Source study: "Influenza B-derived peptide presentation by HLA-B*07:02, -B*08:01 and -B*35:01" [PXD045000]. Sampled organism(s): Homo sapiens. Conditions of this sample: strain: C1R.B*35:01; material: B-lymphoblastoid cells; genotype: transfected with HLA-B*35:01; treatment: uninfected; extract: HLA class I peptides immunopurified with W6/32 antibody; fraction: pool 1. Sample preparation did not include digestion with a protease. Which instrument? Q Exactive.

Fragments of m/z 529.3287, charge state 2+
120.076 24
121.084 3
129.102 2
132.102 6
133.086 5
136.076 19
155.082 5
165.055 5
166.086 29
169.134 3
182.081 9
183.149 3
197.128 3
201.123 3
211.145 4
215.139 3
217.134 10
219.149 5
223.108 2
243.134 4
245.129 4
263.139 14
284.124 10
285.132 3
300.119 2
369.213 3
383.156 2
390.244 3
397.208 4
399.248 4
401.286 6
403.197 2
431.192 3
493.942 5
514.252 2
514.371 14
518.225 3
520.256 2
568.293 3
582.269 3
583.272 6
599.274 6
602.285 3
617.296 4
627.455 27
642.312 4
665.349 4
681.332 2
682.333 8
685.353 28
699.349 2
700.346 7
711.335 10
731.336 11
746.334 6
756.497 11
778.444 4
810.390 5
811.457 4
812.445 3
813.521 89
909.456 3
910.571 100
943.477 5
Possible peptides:
1. FPGELLLRL (prob. 99%)
Modified residues: none | Calculated monoisotopic mass: 1056.6332 Da | Precursor mass error: +9.1 ppm | Bonds covered: 7 of 8 | Protein: Neutral amino acid transporter B(0) (SLC1A5, Q15758) | Position in protein: 91-99 | Protein's organism: Homo sapiens | Measured neutral mass: 1056.643 Da | Residues whose order the peaks leave open: L7-R8
Peak annotations:
120.076 24 none
121.084 3 none
129.102 2 none
132.102 6 y1
133.086 5 none
136.076 19 none
155.082 5 int(PG)
165.055 5 none
166.086 29 none
169.134 3 none
182.081 9 none
183.149 3 none
197.128 3 none
201.123 3 none
211.145 4 none
215.139 3 int(EL-CO)
217.134 10 a2
219.149 5 none
223.108 2 none
243.134 4 int(EL)
245.129 4 b2
263.139 14 none
284.124 10 int(PGE)
285.132 3 none
300.119 2 none
369.213 3 none
383.156 2 none
390.244 3 none
397.208 4 int(PGEL)
399.248 4 none
401.286 6 y3
403.197 2 a4
431.192 3 b4
493.942 5 none
514.252 2 none
514.371 14 y4
518.225 3 none
520.256 2 none
568.293 3 none
582.269 3 none
583.272 6 none
599.274 6 none
602.285 3 none
617.296 4 none
627.455 27 y5
642.312 4 none
665.349 4 none
681.332 2 none
682.333 8 none
685.353 28 none
699.349 2 none
700.346 7 none
711.335 10 none
731.336 11 none
746.334 6 none
756.497 11 y6
778.444 4 none
810.390 5 none
811.457 4 none
812.445 3 none
813.521 89 y7
909.456 3 none
910.571 100 y8
943.477 5 none